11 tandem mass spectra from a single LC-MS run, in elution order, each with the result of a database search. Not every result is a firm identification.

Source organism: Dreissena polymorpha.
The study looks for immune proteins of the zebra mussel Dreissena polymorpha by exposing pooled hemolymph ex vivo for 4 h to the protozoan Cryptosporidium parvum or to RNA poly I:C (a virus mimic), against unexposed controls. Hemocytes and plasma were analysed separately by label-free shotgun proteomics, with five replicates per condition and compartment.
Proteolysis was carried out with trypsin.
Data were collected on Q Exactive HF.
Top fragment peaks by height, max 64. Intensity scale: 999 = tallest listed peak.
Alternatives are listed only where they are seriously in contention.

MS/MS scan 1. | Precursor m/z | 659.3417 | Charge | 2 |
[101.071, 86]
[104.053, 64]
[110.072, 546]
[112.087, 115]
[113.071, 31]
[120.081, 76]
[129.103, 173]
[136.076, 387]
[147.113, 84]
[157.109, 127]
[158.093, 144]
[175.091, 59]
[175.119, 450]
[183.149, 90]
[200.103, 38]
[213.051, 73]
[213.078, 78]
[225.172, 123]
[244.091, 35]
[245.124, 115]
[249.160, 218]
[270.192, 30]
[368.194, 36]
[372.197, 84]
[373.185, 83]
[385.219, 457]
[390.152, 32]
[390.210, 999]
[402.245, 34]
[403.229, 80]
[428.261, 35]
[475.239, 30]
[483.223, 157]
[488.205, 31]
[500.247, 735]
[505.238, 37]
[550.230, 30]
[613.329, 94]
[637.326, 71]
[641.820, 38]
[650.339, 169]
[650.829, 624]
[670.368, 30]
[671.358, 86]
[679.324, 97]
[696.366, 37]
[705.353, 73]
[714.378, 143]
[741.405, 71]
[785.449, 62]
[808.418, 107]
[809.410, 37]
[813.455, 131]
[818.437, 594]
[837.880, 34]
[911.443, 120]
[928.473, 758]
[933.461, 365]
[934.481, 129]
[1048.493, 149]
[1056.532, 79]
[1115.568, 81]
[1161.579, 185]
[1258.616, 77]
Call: RIN(deam)DITVDQSR, 99%
Error: +0.3 ppm
Backbone bonds with an ion: 10 of 10
Ion assignments:
ion	m/z
y1	175.119
y3	390.210
y4	505.238
y6	705.353
y7	818.437
y8	933.461
y9	1048.493
y10	1161.579
b2	270.192
b3	385.219
b4	500.247
b5	613.329
b6	714.378
b8	928.473
b9	1056.532
y1-H2O	157.109
y1-NH3	158.093
y2-NH3	245.124
y3-H2O	372.197
y3-NH3	373.185
y4-NH3	488.205
b3-NH3	368.194
b4-NH3	483.223
b6-H2O	696.366
b8-NH3	911.443
precursor-H2O++	650.339
precursor-NH3++	650.829
internal DQ	244.091
Q immonium	101.071
R-NH3 immonium	112.087

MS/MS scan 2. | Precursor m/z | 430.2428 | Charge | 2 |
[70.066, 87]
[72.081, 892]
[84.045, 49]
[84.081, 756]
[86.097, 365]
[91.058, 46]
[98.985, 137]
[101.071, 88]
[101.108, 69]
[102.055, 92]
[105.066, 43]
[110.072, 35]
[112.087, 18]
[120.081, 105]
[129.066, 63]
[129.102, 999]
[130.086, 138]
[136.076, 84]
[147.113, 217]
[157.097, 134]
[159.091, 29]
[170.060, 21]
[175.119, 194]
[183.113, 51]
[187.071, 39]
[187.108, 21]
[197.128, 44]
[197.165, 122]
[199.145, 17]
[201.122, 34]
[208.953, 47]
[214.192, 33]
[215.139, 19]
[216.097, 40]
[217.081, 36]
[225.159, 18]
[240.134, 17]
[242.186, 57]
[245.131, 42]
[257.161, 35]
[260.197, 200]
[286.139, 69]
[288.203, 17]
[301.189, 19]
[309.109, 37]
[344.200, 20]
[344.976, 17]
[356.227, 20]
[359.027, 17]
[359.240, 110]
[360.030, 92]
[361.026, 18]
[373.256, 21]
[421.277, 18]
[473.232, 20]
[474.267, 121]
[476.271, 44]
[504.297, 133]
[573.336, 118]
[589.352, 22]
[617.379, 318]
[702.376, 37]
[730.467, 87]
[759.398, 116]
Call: VGEVDAIR selected as M+1, 90%
Backbone bonds with an ion: 7 of 7
Ion assignments:
ion	m/z
y1	175.119
y2	288.203
y3	359.240
y4	474.267
y5	573.336
y6	702.376
y7	759.398
b2	157.097
b3	286.139
a2	129.102
internal GE	187.071
V immonium	72.081
E-H2O immonium	84.045
L/I immonium	86.097
E immonium	102.055
R-NH3 immonium	112.087

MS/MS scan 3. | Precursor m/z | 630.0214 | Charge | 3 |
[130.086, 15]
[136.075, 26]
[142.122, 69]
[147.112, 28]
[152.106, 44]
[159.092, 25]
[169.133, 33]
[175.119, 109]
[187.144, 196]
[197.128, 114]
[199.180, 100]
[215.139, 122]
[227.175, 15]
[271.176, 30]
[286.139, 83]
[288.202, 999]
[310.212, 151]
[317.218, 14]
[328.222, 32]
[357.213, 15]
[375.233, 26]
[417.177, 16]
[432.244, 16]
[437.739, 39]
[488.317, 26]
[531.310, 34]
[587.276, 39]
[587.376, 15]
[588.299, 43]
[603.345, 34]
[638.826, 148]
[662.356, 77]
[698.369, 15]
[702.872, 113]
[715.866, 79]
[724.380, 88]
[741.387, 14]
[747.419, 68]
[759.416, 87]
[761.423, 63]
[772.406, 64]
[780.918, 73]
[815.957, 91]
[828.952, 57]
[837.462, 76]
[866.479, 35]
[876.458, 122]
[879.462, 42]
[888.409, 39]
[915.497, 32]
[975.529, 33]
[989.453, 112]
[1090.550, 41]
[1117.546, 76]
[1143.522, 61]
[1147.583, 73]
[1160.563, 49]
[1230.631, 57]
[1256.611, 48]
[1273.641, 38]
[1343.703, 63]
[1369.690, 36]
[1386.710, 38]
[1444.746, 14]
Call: LTLIK(carb)TSVDRDISDIR, 90%
Error: -0.1 ppm
Backbone bonds with an ion: 9 of 15
Protein match: C-type lectin domain-containing protein (DPMN_160542, A0A9D4ENN9)
Ion assignments:
ion	m/z
y1	175.119
y2	288.202
y5	603.345
y7++	437.739
y10++	588.299
y11++	638.826
y12++	724.380
y13++	780.918
y14++	837.462
b2	215.139
b3	328.222
y2-NH3	271.176
y12-NH3++	715.866
y13-NH3++	772.406
y14-NH3++	828.952
b2-H2O	197.128
b3-H2O	310.212
a2	187.144
internal LI-CO	199.180
internal LI	227.175

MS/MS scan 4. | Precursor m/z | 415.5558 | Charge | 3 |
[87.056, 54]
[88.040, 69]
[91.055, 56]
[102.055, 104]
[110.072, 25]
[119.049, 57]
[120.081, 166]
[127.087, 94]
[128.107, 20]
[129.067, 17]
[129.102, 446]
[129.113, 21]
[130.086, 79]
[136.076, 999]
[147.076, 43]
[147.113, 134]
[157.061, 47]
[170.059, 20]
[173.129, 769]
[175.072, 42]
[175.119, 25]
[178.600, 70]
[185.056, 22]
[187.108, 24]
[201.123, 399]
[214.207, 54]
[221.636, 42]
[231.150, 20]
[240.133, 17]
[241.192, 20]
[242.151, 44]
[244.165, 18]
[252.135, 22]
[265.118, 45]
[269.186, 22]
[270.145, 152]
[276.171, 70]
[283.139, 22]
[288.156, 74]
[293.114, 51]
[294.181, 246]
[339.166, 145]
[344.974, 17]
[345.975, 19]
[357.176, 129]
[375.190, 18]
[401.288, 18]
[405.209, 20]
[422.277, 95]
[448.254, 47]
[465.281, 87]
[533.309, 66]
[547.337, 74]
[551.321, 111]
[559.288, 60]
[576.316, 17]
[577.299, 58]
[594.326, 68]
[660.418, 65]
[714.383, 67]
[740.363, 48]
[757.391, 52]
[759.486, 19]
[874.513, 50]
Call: SLSSIYEK(carb)FK, 90%
Error: +0.6 ppm
Backbone bonds with an ion: 8 of 9
Protein match: Vitellogenin domain-containing protein (DPMN_192633, A0A9D4BFA6)
Ion assignments:
ion	m/z
y1	147.113
y2	294.181
y3	465.281
y4	594.326
y5	757.391
b2	201.123
b3	288.156
b4	375.190
y1-H2O	129.102
y1-NH3	130.086
y2-H2O	276.171
y3-NH3	448.254
y4-H2O	576.316
y4-NH3	577.299
y5-NH3	740.363
b3-H2O	270.145
b4-H2O	357.176
a2	173.129
internal SS-CO	147.076
internal SS-H2O	157.061
internal SS	175.072
internal YE-CO	265.118
internal YE	293.114
E immonium	102.055
F immonium	120.081
Y immonium	136.076

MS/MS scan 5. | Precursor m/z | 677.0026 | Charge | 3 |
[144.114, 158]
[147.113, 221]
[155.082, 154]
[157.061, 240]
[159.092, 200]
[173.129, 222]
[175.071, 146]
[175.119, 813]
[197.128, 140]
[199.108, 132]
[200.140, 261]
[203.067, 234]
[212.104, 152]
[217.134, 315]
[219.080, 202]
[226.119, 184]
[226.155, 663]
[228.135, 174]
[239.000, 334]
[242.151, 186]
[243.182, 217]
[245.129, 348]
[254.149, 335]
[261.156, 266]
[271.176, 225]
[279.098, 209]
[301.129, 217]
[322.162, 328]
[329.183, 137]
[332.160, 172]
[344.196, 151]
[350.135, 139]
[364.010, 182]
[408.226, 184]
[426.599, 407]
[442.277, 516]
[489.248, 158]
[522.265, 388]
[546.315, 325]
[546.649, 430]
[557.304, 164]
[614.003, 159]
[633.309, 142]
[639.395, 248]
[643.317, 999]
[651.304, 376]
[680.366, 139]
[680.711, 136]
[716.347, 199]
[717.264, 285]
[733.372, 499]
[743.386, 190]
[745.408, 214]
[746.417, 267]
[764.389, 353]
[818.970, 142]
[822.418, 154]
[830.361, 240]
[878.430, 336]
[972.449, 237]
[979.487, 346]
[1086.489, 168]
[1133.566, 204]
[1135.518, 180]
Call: K(carb)VMSPFVAM(ox)TNIENFNK, 60%; or (carb)-KVMSPFVAM(ox)TNIENFNK, 30%
These differ only in where the modification sits.
Protein match: Calponin-homology (CH) domain-containing protein (DPMN_010357, A0A9D4S1G5)
Ion assignments under the best match:
ion	m/z
y1	147.113
y2	261.156
y3	408.226
y4	522.265
y5	651.304
y6	764.389
y7	878.430
y8	979.487
b2	271.176
b4	489.248
b4++	245.129
b6	733.372
b11++	633.309
b2-NH3	254.149
b6-NH3	716.347
b10-H2O	1133.566
a1	144.114
a2	243.182
internal TNI	329.183
internal SPF	332.160
internal PFV	344.196

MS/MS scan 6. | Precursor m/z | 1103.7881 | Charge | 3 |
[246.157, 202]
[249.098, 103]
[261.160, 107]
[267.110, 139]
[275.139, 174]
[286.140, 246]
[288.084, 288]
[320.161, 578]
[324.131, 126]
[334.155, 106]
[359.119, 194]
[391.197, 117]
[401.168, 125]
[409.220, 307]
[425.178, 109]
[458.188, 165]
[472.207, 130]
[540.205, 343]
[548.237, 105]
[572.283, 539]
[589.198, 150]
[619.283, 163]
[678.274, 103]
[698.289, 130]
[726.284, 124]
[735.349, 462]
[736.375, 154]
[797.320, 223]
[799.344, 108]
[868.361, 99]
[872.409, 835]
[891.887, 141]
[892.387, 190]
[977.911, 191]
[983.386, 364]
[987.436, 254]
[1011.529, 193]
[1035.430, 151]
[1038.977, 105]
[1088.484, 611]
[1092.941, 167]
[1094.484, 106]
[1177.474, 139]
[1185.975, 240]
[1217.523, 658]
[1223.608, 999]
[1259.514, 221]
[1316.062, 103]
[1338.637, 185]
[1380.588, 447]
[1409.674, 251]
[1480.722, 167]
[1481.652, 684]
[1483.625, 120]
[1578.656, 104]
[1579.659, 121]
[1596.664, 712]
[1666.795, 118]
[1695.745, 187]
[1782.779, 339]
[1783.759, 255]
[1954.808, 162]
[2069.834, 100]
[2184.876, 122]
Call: GYVADGDLFWDDGDSVDTYETDHYYYAR selected as M+1, 99%
Backbone bonds with an ion: 21 of 27
Protein match: Maltase (DPMN_083432, A0A9D3Y8W0)
Ion assignments:
ion	m/z
y2	246.157
y3	409.220
y4	572.283
y5	735.349
y6	872.409
y7	987.436
y8	1088.484
y9	1217.523
y10	1380.588
y11	1481.652
y12	1596.664
y13	1695.745
y14	1782.779
y14++	891.887
y16	1954.808
y16++	977.911
y17	2069.834
y17++	1035.430
y18	2184.876
y18++	1092.941
y19++	1185.975
y20++	1259.514
y21++	1316.062
b3	320.161
b4	391.197
b7	678.274
y12-H2O	1578.656
y12-NH3	1579.659
y19-NH3++	1177.474
internal LF	261.160
internal VAD	286.140
internal DGD	288.084
internal FW	334.155
internal ADGD	359.119
internal DGDL	401.168
y14++ 13C	892.387

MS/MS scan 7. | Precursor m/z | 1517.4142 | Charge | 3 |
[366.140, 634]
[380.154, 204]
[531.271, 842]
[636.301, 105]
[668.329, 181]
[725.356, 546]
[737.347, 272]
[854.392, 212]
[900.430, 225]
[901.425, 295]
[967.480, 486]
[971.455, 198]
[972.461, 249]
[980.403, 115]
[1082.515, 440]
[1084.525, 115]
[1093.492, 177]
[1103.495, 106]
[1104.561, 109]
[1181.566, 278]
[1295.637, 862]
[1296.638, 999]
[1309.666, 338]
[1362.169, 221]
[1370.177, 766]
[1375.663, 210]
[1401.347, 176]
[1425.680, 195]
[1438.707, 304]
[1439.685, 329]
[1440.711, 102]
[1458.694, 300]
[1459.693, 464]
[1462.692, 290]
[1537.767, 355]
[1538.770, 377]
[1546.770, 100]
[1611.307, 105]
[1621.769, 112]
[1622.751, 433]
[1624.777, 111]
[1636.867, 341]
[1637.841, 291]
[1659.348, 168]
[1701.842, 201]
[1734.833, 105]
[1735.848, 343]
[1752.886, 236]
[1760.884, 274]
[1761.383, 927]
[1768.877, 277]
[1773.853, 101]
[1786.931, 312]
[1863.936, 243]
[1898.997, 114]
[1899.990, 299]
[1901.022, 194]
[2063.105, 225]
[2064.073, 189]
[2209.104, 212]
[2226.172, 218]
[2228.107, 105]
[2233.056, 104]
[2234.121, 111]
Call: VFTPGFSNYGEQIQLQPFTADETNNIVVEKVDLEGHPQMR selected as M+2, 70%; or VFTPGFSNYGEQ(deam)IQLQPFTADETNNIVVEKVDLEGHPQMR selected as M+1, 10%
The 1 Da shift has two readings: isotope or deamidation.
Ion assignments under the best match:
ion	m/z
y4	531.271
y5	668.329
y6	725.356
y7	854.392
y8	967.480
y9	1082.515
y10	1181.566
y11	1309.666
y12	1438.707
y13	1537.767
y14	1636.867
y19++	1104.561
y24++	1370.177
y28++	1611.307
y25-NH3++	1425.680
y13 13C	1538.770

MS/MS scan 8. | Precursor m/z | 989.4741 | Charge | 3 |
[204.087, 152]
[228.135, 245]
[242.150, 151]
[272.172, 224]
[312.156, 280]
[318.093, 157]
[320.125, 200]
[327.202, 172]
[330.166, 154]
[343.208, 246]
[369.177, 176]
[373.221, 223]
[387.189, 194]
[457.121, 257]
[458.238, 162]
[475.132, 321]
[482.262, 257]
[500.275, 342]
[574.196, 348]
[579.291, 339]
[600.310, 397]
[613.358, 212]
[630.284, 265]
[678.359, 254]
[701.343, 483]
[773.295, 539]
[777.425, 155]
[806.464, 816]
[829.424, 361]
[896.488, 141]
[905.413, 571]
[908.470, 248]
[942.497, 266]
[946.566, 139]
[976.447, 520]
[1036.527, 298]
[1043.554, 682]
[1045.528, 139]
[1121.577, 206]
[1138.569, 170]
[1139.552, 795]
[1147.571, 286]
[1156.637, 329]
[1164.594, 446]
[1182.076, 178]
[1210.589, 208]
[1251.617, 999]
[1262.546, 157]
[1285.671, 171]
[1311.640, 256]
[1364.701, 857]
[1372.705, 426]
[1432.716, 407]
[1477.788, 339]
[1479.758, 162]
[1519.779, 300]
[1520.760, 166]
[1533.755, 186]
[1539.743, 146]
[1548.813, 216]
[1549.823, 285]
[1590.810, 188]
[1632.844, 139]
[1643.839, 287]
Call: none found

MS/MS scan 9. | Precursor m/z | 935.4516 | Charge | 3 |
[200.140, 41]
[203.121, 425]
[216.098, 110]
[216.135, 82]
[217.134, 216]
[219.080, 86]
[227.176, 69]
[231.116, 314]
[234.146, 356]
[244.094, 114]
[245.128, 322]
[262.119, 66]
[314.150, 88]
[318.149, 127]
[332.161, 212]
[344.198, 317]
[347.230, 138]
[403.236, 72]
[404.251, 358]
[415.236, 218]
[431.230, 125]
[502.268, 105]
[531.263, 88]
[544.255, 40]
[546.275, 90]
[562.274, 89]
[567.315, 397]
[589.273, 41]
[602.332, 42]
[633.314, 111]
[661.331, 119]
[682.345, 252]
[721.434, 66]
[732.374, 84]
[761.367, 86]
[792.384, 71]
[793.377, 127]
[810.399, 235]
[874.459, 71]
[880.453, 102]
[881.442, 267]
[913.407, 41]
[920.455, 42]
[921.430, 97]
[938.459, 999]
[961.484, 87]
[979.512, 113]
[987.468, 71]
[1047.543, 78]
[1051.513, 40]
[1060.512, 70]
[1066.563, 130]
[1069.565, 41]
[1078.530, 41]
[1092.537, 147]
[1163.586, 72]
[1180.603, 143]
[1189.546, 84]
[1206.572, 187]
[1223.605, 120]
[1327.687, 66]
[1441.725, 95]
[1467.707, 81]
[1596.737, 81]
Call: no peptide assigned

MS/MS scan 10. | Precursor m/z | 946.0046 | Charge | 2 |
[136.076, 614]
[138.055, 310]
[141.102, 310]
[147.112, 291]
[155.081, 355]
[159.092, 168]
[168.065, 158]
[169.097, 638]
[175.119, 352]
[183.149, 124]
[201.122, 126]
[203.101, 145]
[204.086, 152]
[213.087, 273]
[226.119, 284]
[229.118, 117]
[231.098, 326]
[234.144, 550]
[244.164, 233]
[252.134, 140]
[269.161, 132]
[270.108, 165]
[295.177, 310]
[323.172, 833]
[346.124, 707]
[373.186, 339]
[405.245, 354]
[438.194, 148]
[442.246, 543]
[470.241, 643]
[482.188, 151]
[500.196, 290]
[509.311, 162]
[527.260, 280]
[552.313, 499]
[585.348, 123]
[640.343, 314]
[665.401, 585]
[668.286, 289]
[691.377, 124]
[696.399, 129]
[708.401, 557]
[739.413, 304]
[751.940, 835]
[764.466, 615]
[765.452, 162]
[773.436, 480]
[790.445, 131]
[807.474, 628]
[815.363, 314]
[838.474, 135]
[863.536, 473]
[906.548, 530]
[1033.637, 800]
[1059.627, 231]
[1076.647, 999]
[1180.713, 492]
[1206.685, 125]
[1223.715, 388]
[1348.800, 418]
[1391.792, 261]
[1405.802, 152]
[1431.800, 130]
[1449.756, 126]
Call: TEDPGPAFGLVVGVFK(carb)SK, 90%
Error: +3.1 ppm
Backbone bonds with an ion: 12 of 17
Protein match: Alpha-2-macroglobulin (DPMN_107739, A0A9D4K7I7)
Ion assignments:
ion	m/z
y1	147.112
y2	234.144
y3	405.245
y4	552.313
y6	708.401
y7	807.474
y8	906.548
y10	1076.647
y11	1223.715
y13	1391.792
y13++	696.399
y15++	773.436
b2	231.098
b3	346.124
b5	500.196
b7	668.286
b8	815.363
y6-NH3	691.377
y7-NH3	790.445
y10-NH3	1059.627
y11-NH3	1206.685
y14-NH3	1431.800
b2-H2O	213.087
b5-H2O	482.188
a2	203.101
internal PA-CO	141.102
internal PG	155.081
internal PA	169.097
internal GPA	226.119
internal PGP	252.134
internal DPG	270.108
internal PGPA	323.172
internal GPAF	373.186
internal PGPAF	470.241
internal PGPAFG	527.260

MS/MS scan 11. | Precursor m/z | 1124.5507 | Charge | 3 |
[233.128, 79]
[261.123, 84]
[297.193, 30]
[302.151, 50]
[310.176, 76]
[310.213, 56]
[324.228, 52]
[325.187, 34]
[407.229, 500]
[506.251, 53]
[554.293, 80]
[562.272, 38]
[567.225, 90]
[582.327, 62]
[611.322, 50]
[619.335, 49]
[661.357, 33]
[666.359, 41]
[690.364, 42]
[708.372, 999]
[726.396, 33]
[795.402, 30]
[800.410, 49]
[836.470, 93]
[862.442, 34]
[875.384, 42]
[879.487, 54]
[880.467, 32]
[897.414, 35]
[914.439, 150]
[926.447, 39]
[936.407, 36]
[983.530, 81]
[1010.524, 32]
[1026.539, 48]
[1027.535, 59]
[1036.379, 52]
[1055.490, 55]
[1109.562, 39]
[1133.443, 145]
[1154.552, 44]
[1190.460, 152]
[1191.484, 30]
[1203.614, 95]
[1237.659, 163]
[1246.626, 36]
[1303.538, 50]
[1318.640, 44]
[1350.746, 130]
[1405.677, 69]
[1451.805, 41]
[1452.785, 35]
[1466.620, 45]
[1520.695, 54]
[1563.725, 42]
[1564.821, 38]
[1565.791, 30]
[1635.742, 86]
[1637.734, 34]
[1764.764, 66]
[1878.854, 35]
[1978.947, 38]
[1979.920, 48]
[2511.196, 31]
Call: not identified